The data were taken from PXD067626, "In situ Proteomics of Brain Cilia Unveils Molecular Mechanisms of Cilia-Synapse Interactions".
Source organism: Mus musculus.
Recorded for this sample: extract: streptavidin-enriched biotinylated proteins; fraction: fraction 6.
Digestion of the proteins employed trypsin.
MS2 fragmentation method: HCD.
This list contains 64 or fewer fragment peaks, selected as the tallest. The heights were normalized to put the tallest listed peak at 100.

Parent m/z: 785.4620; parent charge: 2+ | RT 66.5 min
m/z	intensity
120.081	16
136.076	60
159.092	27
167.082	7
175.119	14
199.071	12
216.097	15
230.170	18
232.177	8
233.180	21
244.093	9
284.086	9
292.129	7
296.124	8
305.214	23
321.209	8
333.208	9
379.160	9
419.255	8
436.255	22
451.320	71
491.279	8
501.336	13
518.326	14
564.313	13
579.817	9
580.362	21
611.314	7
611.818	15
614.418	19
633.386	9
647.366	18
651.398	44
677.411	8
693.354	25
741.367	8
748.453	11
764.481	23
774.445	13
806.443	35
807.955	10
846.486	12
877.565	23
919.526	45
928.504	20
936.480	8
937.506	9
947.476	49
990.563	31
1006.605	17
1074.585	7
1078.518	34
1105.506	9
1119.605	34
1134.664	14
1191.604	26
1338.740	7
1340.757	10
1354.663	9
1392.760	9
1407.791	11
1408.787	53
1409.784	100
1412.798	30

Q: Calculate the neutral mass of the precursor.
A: Evaluating 2 × (m/z − 1.00728) gives 1568.909 Da.

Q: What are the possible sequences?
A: [TMTpro]-MQELLAEK[TMTpro] (prob. 99%)

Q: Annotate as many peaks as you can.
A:
cleaved tag	305.214
b1+	436.255
y1+	451.320
b2+	564.313
y2+	580.362
y3-H2O+	633.386
y3+	651.398
b3+	693.354
y4+	764.481
b4+	806.443
y5+	877.565
b5+	919.526
b6+	990.563
y6+	1006.605
b7+	1119.605
y7+	1134.664

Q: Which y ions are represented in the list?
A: y1, y2, y3, y4, y5, y6 and y7.

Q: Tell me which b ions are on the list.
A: b1, b2, b3, b4, b5, b6 and b7.

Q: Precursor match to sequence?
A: The error is +0.1 ppm, given a calculated m/z of 785.4619.

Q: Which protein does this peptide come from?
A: Pleckstrin homology domain-containing family D member 1 (Plekhd1, B2RPU2), residues 295 to 302.